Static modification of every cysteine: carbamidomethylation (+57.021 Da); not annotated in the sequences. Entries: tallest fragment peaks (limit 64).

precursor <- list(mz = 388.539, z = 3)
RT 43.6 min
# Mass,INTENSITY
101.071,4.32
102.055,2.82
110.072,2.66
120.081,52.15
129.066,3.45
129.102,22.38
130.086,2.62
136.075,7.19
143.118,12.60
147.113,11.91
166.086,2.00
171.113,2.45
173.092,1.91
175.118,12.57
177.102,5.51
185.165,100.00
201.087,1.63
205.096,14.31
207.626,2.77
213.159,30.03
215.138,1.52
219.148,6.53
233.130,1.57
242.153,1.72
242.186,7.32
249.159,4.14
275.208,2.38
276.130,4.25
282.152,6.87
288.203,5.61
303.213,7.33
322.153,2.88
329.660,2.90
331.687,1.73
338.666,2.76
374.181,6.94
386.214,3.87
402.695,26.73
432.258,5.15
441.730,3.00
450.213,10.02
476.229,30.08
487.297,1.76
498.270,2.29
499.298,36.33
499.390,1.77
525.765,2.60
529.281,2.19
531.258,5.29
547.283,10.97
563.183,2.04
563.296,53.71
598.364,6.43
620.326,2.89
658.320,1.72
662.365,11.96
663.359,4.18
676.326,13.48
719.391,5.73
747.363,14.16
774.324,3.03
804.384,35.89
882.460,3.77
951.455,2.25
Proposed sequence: LVFGAEDEKR
Confidence: 0.99
Alternatives: -
Mods: none | Formula: C51H82N14O17 | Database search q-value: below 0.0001
Labelled peaks:
175.118 y1
303.213 y2
432.258 y3
547.283 y4
676.326 y5
338.666 y5^2
747.363 y6
374.181 y6^2
804.384 y7
402.695 y7^2
951.455 y8
476.229 y8^2
525.765 y9^2
213.159 b2
207.626 y3-H2O^2
658.320 y5-H2O
329.660 y5-H2O^2
185.165 a2
101.071 GA-CO internal
129.066 GA internal
173.092 AE-CO internal
177.102 FG-CO internal
201.087 AE internal
205.096 FG internal
102.055 immonium E
120.081 immonium F

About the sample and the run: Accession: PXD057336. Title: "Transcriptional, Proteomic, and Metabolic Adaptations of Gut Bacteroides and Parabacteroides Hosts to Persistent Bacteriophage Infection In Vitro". Protein digestion was performed with trypsin. The instrument in this experiment was Orbitrap Exploris 480; ions were fragmented by HCD.